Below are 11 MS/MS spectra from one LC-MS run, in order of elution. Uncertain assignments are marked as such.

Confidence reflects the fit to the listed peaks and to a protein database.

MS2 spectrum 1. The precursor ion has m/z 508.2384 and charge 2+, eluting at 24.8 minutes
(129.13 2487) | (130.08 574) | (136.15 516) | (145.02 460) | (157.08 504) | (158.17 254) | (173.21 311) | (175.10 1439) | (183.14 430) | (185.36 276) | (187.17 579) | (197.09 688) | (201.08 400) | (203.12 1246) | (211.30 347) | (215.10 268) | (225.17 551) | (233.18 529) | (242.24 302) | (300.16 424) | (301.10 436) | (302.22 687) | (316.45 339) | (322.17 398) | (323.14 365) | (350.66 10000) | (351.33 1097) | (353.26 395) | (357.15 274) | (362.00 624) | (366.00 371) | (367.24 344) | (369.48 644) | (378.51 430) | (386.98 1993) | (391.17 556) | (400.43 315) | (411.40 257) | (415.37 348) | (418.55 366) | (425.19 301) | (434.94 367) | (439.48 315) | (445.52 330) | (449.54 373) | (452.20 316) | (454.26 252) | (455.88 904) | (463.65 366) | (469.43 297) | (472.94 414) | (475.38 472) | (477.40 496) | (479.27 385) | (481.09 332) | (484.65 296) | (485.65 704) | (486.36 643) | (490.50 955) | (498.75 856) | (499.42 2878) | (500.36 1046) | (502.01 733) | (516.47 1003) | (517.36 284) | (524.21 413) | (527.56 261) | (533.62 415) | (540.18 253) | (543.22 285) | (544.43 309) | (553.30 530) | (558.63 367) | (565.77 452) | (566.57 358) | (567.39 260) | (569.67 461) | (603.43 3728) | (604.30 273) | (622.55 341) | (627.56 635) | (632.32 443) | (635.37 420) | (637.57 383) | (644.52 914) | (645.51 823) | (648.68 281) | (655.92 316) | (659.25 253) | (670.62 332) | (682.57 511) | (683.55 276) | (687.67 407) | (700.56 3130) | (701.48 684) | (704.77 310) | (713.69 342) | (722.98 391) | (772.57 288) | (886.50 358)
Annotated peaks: y6^2 (350.66), y5 (603.43), y6 (700.56), p-H2O^2 (499.42), y1 or a2 (175.10), b2 (203.12), y8-H2O^2 (455.88), y6 M+1 (701.48), y5 M+1 (604.30)
Peptide call: SDLPPDTDR
P(correct): 50%
Competing matches: none in contention

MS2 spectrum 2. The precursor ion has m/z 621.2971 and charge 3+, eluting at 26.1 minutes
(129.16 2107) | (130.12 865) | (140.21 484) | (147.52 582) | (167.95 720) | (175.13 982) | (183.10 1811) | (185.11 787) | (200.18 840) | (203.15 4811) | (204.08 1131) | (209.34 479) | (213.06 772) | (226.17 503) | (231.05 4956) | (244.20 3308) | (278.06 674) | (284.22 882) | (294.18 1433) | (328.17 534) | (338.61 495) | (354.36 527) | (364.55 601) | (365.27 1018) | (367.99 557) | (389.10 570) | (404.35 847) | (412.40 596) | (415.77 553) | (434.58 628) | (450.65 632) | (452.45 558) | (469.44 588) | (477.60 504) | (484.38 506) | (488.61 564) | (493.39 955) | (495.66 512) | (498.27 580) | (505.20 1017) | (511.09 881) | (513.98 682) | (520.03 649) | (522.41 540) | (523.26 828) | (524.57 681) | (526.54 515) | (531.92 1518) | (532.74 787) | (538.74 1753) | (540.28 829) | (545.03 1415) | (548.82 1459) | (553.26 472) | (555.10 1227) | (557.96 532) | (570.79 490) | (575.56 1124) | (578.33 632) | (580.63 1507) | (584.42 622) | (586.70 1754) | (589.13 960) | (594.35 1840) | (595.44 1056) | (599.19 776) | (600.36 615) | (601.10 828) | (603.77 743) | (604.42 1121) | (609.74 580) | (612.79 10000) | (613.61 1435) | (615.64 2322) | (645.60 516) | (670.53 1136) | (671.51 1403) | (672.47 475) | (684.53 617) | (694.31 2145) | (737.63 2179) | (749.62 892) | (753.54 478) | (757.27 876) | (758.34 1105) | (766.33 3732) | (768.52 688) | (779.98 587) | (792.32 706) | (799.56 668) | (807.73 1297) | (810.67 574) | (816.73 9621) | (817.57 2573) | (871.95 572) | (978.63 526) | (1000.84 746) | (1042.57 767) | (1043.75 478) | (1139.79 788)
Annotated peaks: y16^2 (816.73), b2 (231.05), a2 (203.15), y15^2 (766.33), y2 (244.20), p-H2O^3 (615.64), y14^2 (737.63), y13^2 (694.31), y1-H2O (129.16), y6 (670.53), a6 or y15-H2O^3 (505.20), y15^3 (511.09), b9 (792.32), b4 (389.10), y2-H2O (226.17)
Peptide call: TETGSGTASERDPLSEPK
P(correct): 95%
Competing matches: none in contention

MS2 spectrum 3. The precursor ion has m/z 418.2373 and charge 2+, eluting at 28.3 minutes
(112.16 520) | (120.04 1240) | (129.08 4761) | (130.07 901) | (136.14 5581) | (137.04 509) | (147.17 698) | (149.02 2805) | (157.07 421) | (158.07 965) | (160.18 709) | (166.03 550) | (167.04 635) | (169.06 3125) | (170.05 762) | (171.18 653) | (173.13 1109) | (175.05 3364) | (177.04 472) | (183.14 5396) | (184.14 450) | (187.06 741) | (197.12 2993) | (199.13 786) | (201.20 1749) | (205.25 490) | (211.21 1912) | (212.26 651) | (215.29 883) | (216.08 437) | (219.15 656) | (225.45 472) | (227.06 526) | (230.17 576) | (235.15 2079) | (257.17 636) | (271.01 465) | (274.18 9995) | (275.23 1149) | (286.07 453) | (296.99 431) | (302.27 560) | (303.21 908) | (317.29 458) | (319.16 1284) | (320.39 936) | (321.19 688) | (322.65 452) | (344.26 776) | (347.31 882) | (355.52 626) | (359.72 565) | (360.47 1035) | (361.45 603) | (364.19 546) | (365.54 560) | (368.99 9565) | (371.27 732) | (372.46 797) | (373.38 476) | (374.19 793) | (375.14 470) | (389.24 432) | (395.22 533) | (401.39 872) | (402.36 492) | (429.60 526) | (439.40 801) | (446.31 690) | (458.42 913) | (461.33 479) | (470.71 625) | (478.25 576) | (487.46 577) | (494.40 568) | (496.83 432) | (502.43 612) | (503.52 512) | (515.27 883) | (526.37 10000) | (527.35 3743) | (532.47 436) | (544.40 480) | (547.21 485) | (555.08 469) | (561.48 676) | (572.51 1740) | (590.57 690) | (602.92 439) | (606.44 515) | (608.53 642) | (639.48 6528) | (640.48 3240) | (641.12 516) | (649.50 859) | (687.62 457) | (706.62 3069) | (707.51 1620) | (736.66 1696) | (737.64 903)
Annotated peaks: y4 (526.37), y6^2 (368.99), y5 (639.48), immonium Y (136.14), y4 M+1 (527.35), y1 (175.05), y5 M+1 (640.48), a2 (169.06), b2 (197.12), y6 (736.66), y6 M+1 (737.64), y3 (439.40)
Peptide call: VPLSTYR
P(correct): 65%
Competing matches: none in contention

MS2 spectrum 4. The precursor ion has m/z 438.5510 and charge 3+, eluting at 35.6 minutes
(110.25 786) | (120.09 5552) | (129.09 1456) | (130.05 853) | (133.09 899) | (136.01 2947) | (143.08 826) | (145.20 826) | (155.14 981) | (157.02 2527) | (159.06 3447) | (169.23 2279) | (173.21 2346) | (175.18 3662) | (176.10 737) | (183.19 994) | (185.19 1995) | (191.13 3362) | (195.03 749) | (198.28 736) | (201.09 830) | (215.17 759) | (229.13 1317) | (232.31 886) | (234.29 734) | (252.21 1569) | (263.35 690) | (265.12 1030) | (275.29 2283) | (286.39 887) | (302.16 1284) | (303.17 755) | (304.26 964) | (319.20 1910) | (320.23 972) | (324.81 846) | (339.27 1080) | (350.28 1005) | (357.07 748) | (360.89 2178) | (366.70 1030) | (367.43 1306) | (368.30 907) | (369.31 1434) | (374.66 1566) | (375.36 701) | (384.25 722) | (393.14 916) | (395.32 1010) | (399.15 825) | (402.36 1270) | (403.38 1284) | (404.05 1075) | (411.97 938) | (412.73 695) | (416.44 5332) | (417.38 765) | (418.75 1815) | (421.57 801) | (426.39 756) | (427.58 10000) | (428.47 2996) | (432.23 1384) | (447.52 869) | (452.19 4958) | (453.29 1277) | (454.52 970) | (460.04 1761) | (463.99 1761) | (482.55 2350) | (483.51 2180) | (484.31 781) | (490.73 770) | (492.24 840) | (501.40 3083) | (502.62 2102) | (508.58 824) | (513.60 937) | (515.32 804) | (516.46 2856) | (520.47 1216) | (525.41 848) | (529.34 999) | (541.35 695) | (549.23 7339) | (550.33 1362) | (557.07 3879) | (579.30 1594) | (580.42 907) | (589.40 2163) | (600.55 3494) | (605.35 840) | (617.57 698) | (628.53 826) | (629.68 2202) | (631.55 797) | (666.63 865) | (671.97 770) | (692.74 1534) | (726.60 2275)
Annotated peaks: y5 (549.23), y4 (452.19), y1 (175.18), immonium W (159.06), immonium Y (136.01), y5^2 (275.29), a2 (185.19), b5 (579.30), y5 M+1 (550.33), y4 M+1 (453.29), y3 (395.32), b3 (350.28), y2-NH3 (215.17), b2-H2O (195.03), y3^2 (198.28)
Peptide call: VIHNDWPGYGR
P(correct): 95%
Competing matches: none in contention

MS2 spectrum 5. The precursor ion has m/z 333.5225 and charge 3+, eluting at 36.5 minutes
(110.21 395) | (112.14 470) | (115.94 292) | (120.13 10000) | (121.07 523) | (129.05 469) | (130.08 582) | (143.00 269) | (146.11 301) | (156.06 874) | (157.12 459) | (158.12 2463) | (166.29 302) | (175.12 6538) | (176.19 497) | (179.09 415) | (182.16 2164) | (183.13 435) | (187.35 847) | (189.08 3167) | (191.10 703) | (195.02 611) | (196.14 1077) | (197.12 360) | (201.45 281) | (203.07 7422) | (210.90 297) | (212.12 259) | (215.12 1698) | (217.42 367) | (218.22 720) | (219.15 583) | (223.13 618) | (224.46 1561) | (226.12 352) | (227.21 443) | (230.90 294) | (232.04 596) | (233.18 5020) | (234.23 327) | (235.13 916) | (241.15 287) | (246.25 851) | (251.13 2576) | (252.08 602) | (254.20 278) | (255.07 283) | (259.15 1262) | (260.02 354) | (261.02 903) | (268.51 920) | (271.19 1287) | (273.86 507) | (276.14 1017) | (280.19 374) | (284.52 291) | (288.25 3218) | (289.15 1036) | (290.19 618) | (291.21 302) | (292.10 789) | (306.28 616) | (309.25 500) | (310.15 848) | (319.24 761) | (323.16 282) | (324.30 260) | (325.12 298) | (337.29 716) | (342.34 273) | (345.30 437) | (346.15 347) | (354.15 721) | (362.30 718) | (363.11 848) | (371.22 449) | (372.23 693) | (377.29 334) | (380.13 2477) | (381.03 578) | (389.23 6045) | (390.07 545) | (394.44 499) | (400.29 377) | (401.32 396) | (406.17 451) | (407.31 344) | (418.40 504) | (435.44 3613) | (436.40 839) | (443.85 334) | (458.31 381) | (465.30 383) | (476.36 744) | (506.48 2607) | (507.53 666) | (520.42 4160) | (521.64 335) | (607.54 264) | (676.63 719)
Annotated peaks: immonium F (120.13), y1 (175.12), y3 (435.44), y2 (288.25), y4 (506.48), b4 (380.13), a2 or y1-NH3 (158.12), y2-NH3 (271.19), y5^2 or y8^3 (310.15), y3 M+1 (436.40), y4 M+1 (507.53), b4 M+1 (381.03), b3 (323.16)
Peptide call: ANHGIAFLR
P(correct): 95%
Competing matches: none in contention

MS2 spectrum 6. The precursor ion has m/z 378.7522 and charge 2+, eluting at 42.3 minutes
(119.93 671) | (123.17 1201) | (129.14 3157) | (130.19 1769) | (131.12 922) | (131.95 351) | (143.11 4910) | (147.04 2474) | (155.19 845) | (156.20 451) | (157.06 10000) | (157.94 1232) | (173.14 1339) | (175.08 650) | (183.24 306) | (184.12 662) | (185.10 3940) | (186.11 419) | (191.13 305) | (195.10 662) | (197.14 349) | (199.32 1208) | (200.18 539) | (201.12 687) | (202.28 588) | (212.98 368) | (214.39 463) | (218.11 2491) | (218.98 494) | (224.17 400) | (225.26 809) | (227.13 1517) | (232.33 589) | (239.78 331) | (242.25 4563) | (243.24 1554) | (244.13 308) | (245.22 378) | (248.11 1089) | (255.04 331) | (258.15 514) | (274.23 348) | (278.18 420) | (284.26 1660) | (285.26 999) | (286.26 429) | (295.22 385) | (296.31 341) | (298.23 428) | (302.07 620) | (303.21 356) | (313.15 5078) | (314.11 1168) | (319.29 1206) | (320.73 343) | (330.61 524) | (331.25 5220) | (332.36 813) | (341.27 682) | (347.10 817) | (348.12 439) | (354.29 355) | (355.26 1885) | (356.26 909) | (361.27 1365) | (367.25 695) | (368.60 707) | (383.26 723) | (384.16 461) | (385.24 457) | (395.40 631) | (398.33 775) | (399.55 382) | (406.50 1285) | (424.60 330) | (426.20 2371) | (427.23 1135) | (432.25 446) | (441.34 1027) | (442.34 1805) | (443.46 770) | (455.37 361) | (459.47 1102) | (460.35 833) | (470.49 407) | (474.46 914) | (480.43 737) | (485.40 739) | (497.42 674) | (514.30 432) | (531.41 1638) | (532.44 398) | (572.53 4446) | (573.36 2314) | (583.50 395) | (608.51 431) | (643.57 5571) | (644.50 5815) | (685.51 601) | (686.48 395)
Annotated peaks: a2 (157.06), y6 (643.57), y3 (331.25), y3-H2O (313.15), y5 (572.53), b2 (185.10), y1-H2O (129.14), y2 (218.11), y1 (147.04), b4 (426.20), y2-NH3 (201.12), b3 (298.23)
Peptide call: IALQLAK
P(correct): 90%
Competing matches: none in contention

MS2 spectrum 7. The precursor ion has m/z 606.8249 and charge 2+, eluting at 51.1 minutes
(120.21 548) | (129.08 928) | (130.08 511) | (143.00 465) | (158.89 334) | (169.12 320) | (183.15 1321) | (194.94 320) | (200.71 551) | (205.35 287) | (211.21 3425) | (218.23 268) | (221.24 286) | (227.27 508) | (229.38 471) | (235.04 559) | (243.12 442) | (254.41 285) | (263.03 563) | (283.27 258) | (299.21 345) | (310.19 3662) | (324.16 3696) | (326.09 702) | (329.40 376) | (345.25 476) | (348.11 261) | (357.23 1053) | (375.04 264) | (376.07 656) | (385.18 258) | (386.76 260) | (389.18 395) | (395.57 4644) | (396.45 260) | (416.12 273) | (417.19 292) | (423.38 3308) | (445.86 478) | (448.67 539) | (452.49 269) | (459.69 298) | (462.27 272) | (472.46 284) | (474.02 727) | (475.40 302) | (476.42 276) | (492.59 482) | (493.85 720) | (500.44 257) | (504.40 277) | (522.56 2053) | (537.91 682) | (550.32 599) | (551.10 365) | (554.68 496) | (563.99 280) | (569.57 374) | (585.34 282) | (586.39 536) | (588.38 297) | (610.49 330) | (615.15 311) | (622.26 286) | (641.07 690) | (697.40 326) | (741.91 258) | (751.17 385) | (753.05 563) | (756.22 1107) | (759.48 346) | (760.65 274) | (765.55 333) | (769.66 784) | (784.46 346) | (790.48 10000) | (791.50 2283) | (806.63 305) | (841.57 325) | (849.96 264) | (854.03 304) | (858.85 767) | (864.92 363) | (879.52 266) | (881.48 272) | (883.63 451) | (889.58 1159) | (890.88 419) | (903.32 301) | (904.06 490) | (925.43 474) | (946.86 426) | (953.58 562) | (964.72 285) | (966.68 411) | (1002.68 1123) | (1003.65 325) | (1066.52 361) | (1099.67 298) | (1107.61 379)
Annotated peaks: y7 (790.48), y7^2 (395.57), b3 (324.16), b2 (211.21), b4 (423.38), y7 M+1 (791.50), a2 (183.15), y8 (889.58), y9 (1002.68), y9 M+1 (1003.65), y10 (1099.67), y5 (622.26)
Peptide call: LPLVPATEGC[Carbamidomethyl]R
P(correct): 45%
Competing matches: none in contention

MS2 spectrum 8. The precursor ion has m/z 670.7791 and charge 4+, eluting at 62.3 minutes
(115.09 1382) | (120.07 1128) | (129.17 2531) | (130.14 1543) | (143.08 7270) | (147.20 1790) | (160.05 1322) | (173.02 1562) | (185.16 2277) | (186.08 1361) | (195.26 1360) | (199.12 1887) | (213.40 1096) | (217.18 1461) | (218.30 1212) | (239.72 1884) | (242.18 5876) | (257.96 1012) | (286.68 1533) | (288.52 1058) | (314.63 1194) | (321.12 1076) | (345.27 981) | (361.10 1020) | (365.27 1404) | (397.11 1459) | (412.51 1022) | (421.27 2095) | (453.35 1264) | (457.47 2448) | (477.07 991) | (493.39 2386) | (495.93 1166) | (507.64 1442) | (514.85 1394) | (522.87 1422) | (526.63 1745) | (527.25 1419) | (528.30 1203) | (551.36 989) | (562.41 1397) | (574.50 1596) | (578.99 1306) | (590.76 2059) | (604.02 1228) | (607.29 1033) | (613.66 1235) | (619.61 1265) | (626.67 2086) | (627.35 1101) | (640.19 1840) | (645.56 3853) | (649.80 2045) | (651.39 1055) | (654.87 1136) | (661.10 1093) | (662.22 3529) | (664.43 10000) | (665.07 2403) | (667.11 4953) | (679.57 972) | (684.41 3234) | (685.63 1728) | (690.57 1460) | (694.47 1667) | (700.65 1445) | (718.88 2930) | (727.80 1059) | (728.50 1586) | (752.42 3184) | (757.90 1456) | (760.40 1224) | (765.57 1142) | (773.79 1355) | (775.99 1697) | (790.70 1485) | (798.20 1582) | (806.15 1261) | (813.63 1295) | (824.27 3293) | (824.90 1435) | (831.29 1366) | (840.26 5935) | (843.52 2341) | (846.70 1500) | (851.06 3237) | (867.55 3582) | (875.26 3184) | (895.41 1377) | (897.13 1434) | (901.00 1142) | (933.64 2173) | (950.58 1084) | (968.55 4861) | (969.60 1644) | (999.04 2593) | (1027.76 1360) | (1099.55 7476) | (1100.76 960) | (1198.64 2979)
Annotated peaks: -
Peptide call: not identified

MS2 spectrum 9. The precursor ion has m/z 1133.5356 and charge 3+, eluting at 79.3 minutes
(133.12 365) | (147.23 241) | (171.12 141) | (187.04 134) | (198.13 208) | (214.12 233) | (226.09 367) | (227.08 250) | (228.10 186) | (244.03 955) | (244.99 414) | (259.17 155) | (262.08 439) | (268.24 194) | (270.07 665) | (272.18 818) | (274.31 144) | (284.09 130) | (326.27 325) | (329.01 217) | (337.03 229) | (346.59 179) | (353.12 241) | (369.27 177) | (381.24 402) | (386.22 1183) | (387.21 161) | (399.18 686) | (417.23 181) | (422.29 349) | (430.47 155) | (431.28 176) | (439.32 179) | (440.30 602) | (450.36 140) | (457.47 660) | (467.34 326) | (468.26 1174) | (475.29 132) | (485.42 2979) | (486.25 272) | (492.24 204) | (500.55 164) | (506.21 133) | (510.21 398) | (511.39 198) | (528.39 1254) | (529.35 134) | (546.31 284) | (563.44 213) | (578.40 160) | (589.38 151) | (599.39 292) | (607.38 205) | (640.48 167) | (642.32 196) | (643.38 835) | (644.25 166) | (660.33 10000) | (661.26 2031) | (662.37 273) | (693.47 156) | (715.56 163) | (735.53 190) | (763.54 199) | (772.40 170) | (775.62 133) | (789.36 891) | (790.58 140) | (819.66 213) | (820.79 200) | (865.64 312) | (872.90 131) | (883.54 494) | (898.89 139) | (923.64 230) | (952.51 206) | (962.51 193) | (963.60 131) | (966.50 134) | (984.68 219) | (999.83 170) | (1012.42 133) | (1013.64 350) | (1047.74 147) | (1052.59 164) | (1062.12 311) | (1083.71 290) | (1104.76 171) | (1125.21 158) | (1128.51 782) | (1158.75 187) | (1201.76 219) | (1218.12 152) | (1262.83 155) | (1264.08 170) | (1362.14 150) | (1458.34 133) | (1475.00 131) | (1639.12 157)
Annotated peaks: y6 (660.33), b5 (485.42), y6 M+1 (661.26), b4 (386.22), b5-NH3 (468.26), y2-H2O or a3 (244.03), y7 (789.36), y6-NH3 (643.38), b3 (272.18), b9 (883.54), y2 (262.08), y1 (133.12), b5-H2O (467.34), b11 (1083.71), y5-NH3 (546.31), b5 M+1 (486.25), y6-NH3 M+1 (644.25), b4 M+1 (387.21)
Peptide call: DGVNVPSTIEAPTPVASAASTRPEVYEPGDEEN
P(correct): 90%
Competing matches: none in contention

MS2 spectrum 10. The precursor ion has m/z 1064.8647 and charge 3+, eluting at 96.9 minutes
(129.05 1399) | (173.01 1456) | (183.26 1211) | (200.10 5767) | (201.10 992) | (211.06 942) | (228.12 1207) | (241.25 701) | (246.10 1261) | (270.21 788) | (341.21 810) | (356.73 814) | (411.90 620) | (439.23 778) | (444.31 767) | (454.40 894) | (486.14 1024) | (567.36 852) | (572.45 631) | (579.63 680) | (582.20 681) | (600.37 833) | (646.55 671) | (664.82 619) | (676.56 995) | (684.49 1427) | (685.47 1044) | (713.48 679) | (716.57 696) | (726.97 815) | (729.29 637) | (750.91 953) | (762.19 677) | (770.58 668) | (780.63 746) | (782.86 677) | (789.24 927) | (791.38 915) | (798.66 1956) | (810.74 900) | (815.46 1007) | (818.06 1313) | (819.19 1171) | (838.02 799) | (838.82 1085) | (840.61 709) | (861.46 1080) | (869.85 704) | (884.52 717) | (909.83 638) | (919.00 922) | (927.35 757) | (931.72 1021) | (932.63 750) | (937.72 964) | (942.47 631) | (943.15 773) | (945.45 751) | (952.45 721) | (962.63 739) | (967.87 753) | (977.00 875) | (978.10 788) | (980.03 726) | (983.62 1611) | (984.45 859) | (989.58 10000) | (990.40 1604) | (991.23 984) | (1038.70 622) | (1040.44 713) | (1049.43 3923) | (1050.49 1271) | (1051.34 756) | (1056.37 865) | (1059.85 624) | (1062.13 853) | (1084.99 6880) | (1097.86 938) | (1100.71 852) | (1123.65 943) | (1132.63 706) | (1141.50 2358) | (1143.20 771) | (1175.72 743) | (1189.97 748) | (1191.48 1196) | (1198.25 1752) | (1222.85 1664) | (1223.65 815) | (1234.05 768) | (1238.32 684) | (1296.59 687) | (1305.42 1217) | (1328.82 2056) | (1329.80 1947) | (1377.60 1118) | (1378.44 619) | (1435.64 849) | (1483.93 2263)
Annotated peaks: y27^3 (989.58), y19^2 (1084.99), a2 (200.10), y18^2 (1049.43), y20^2 (1141.50), y11 (1328.82), y11 M+1 (1329.80), y6 (684.49), y2 (246.10), y23^2 (1305.42), b2 (228.12), y25^2 (1377.60), b6-NH3 (567.36), y16^2 (943.15), b12-H2O (1175.72), a9 (884.52)
Peptide call: NLPDGSSQLIAPDGANWKPWLTFPPEDAR
P(correct): 85%
Competing matches: none in contention

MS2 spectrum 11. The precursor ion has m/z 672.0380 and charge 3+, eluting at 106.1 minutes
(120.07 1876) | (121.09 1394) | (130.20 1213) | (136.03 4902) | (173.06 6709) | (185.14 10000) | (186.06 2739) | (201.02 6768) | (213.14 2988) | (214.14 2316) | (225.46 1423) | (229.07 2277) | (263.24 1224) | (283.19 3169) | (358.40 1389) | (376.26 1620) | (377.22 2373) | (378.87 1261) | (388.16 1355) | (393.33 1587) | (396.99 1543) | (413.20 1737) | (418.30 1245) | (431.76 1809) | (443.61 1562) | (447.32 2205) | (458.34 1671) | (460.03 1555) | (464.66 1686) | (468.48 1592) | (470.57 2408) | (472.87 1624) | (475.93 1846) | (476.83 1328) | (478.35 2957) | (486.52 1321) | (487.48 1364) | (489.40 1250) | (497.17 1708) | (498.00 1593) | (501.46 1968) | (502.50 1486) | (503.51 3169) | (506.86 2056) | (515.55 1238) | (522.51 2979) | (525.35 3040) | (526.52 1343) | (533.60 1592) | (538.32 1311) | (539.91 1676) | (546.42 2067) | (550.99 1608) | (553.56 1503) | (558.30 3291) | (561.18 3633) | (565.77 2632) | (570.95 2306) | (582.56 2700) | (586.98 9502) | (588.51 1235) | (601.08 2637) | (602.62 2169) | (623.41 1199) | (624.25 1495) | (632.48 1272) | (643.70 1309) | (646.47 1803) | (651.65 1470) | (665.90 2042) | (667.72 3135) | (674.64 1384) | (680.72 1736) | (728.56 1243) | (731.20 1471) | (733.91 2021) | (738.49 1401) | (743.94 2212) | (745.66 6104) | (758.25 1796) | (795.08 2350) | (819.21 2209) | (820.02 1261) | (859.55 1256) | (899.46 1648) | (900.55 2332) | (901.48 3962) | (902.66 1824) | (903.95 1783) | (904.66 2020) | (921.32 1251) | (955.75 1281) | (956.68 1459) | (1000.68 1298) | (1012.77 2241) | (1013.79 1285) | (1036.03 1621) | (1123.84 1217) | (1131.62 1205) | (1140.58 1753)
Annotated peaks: b2 (201.02), a2 (173.06), y8 (745.66), y10^2 (478.35), y12^2 (570.95), y5 (447.32), y6 (546.42), y11^2 (506.86), immonium F (120.07), y16^2 (758.25), y12 (1140.58), y4 (376.26)
Peptide call: SILDAFGGLQGPLAQVASAAK
P(correct): 65%
Competing matches: none in contention

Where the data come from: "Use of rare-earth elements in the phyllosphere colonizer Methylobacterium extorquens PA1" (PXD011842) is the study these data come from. The material is from Methylorubrum extorquens PA1. Recorded for this sample: strain: PA1; material: bacterial cells. The sample was digested using trypsin. The instrument in this experiment was Orbitrap Fusion; ions were fragmented by HCD. Low-resolution MS/MS; allow 0.5 m/z on fragment masses.